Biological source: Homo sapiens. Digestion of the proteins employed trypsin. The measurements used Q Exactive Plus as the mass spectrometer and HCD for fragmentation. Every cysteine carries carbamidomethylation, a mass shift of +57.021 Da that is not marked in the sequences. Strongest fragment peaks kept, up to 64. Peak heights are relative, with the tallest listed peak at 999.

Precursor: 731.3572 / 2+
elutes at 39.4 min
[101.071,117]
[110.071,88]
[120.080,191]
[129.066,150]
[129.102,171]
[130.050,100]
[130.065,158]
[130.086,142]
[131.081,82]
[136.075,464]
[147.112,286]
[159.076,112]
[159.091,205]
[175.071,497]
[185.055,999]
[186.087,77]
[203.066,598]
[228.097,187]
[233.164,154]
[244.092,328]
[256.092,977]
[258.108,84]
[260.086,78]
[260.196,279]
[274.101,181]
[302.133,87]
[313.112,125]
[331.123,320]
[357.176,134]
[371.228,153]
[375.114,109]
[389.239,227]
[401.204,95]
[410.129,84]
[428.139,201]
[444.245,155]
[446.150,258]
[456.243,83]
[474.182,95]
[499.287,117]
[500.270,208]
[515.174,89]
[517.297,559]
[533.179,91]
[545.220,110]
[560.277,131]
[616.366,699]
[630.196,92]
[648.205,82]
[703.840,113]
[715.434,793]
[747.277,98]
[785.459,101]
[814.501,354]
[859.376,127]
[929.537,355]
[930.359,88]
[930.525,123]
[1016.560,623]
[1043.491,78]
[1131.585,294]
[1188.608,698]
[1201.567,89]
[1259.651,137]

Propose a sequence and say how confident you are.
#1 DSAGDSDVVVQELK	99%

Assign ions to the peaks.
185.06 b2-H2O, 256.09 b3-H2O, 715.43 y6, 616.37 y5, 1188.61 y11, 1016.56 y9, 203.07 b2, 517.30 y4, 175.07 a2, 929.54 y8, 814.50 y7, 244.09 int(AGD), 331.12 b4, 1131.59 y10, 147.11 y1, 260.20 y2, 446.15 b5, 389.24 y3, 500.27 y4-NH3, 428.14 b5-H2O, 274.10 b3, 129.10 y1-H2O, 371.23 y3-H2O, 129.07 int(AG), 130.09 y1-NH3, 1259.65 y12, 357.18 int(VQE), 313.11 b4-H2O, 499.29 y4-H2O, 101.07 Q immonium, 159.08 int(SA), 375.11 int(GDSD), 747.28 b8, 401.20 int(SDVV), 630.20 b7-H2O, 533.18 b6, 515.17 b6-H2O, 302.13 int(SDV), 258.11 int(QE), 456.24 int(VVQE), 648.21 b7, 131.08 int(SA-CO), 260.09 int(GDS)

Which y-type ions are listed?
y1, y2, y3, y4, y5, y6, y7, y8, y9, y10, y11 and y12.

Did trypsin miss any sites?
The peptide contains none.